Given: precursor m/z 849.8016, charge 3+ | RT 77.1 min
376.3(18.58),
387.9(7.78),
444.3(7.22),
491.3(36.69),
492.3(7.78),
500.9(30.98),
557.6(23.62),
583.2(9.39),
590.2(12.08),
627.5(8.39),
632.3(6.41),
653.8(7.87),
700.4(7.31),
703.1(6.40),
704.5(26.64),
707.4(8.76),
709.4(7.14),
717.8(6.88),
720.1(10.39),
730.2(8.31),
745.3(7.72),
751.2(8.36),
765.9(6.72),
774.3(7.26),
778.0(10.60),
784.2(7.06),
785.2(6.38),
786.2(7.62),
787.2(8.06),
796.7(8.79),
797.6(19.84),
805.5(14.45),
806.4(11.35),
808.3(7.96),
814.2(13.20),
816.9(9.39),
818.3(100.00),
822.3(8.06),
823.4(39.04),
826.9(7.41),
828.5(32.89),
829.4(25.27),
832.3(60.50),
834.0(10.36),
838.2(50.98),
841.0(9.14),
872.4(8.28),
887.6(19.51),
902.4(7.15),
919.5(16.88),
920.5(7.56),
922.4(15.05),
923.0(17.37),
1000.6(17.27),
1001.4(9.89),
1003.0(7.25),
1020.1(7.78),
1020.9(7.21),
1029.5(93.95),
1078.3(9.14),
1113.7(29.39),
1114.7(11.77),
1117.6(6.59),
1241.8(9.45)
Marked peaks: 376.3 y1; 491.3 y2; 590.2 y3; 704.5 y4; 805.5 y5; 919.5 y6; 653.8 y10^2+; 717.8 y11^2+; 627.5 b4; 387.9 b5^2+; 444.3 b6^2+; 1000.6 b7; 500.9 b7^2+; 1113.7 b8; 557.6 b8^2+; 1241.8 b9; 707.4 b11^2+; 751.2 b12^2+; 872.4 b14^2+; 922.4 b15^2+; 1029.5 b17^2+; 902.4 y6-17; 1117.6 y8-17; 1020.1 b17-18^2+; 887.6 y14^2+ or b6; 492.3 y2 M+1; 920.5 y6 M+1; 1001.4 b7 M+1; 1114.7 b8 M+1
Matches: {"(+229.16)-AGVK(+42.01)M(+15.99)ILIQDGSQNTNVDK(+229.16)": "near certain, 99%"}
Chemical formula: C103[13C]8H189N27[15N]2O36S | Error: +2.0 ppm | Intensity explained: 46% | Organism: Homo sapiens | Neutral mass: 2546.383 Da | Residues whose order the peaks leave open: A1-K4, D10-G11

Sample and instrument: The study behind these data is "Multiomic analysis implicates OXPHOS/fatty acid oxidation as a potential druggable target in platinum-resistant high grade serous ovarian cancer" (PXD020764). Species of origin: Homo sapiens. Sample conditions: material: cells; health: high grade serous ovarian cancer; extract: acetyl-lysine peptide enrichment (acetylome); multiplexed conditions: cell line pairs (platinum-sensitive and resistant), carboplatin 8 h, 24 h or vehicle, plus bridge channel. Digestion: trypsin. Acquisition: CID on Orbitrap Fusion. The fragment scans are low resolution (about ±0.5 m/z).